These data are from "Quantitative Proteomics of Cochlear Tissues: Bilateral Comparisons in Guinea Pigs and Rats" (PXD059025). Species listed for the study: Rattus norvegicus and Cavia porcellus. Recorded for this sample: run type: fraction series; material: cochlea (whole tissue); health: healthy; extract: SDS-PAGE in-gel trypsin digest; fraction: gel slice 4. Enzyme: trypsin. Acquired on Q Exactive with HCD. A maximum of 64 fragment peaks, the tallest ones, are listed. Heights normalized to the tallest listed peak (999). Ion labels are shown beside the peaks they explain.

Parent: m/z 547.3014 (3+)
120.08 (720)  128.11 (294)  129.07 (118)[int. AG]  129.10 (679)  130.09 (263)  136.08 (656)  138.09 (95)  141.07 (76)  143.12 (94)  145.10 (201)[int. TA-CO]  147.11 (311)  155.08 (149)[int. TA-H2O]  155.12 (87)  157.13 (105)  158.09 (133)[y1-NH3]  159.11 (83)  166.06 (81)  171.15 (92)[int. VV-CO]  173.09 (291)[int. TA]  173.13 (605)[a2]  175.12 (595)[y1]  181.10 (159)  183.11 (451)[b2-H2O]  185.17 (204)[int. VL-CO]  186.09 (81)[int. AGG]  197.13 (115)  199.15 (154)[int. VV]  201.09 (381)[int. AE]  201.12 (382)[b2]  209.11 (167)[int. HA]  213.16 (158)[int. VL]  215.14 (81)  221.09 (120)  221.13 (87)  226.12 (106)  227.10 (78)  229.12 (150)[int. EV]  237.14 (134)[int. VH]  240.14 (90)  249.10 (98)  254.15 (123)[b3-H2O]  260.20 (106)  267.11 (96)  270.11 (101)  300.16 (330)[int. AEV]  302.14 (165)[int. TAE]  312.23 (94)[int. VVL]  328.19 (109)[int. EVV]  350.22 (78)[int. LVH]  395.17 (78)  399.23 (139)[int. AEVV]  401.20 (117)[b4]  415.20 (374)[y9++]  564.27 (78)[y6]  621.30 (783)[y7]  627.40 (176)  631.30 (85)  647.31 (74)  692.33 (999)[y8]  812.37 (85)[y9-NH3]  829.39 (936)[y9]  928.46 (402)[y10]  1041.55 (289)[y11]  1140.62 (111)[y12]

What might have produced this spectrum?
1) VTAEVVLVHAGGGSTSR, firm, 99%

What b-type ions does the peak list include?
b2 and b4.

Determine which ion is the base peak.
Peak m/z 692.33 -> y8: the last 8 residues (AGGGSTSR), charge 1+.

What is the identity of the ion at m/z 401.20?
m/z 401.20 is labelled b4, which refers to the first 4 residues (VTAE), charge 1+.

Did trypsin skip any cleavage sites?
None present.